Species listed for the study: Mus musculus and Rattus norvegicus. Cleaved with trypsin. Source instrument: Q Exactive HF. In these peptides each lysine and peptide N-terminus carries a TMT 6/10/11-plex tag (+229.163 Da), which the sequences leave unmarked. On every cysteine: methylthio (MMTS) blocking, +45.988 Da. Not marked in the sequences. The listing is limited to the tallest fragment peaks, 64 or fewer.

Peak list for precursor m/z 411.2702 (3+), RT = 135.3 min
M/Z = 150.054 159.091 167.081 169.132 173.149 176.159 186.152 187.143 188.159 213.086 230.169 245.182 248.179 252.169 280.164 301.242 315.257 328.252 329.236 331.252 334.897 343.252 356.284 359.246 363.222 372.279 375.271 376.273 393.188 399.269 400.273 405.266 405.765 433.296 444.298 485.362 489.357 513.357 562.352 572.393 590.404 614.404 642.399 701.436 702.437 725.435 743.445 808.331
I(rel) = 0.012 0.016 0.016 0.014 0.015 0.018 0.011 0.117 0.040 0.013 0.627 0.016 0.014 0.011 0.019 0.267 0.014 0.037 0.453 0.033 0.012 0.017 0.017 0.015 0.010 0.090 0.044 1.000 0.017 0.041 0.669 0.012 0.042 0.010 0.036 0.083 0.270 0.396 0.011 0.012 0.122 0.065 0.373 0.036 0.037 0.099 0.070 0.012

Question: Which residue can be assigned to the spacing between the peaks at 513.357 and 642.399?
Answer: Gap 129.042: glutamate (E), residue mass 129.043.

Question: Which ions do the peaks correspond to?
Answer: 376.273 y1 | 400.273 b2 | 230.169 tag ion | 329.236 b1 | 513.357 b3 | 642.399 b4 | 489.357 y2 | 301.242 a1 | 590.404 y3 | 725.435 b5-H2O | 372.279 a2 | 485.362 a3 | 743.445 b5 | 614.404 a4 | 701.436 y4-H2O | 245.182 y2++ | 359.246 y1-NH3 | 405.266 precursor-H2O+++ | 572.393 y3-H2O

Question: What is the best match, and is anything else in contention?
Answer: VALETLK
Confidence: 0.95

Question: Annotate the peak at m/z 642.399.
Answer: Ion b4 is the peak at m/z 642.399: the first 4 residues (VALE), charge 1+.

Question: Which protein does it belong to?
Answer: E3 ubiquitin-protein ligase FANCL (Fancl, Q9CR14, Mus musculus), residues 192 to 198; number of other genes with the same peptide: 1.

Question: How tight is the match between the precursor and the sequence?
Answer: Theoretical m/z = 411.2724, thus error = -5.3 ppm.